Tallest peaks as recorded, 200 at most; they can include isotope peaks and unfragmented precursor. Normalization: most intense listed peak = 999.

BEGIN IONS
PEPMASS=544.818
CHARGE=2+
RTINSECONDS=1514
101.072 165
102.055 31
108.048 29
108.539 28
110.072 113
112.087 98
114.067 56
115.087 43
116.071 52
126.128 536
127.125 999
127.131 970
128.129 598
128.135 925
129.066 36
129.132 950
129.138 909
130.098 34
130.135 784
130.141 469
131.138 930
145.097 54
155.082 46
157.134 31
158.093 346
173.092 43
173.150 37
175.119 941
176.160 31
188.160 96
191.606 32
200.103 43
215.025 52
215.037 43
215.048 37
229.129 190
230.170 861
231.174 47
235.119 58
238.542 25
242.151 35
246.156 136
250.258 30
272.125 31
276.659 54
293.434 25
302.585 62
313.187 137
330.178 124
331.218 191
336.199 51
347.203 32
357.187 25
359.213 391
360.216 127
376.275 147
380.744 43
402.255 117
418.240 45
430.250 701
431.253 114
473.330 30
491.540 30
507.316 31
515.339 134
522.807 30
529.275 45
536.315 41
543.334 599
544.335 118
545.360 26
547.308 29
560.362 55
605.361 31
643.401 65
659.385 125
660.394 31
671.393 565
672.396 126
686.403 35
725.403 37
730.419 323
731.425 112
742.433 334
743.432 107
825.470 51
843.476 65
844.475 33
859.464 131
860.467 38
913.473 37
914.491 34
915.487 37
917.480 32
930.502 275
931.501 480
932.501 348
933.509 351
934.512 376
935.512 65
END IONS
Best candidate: (tmt)-EAIQATAR
Assignment confidence: almost certain, 99%
Other possibilities: none
PTMs: a TMT 6/10/11-plex tag on the N-terminus | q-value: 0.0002 | Precursor neutral mass: 1087.621 Da | Order taken from the database: I3-Q4
Interpreted peaks: tag reporter 127.13; tag reporter 127.13; tag reporter 129.13; y1 175.12; tag reporter 131.14; tag reporter 128.14; tag reporter 129.14; intact tag 230.17; tag reporter 130.14; b2 430.25; tag reporter 128.13; b4 671.39; tag reporter 126.13; tag reporter 130.14; b1 359.21; y1-NH3 158.09; b5 742.43; y7 730.42; a1 331.22; y2-NH3 229.13; Q immonium 101.07; int AIQ 313.19; y2 246.16; a3 515.34; b1 iso1 360.22; b4 iso1 672.40; y6 659.39; y3-NH3 330.18; a2 402.26; b2 iso1 431.25; y7 iso1 731.43; b5 iso1 743.43; R-NH3 immonium 112.09; b6 843.48; a4 643.40; int AT-CO 145.10; b6-H2O 825.47; intact tag iso1 231.17; int AT-H2O 155.08; y4 418.24; y5-NH3 529.28; int QA 200.10; int AT 173.09; b5-NH3 725.40; int IQ 242.15; b6 iso1 844.48; y3 347.20; E immonium 102.06; y6 iso1 660.39

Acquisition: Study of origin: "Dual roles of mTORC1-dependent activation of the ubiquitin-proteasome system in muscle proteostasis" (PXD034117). Species: Mus musculus. Sample conditions: material: skeletal muscle. Proteins were proteolysed with trypsin. Mass spectrometer: Q Exactive HF.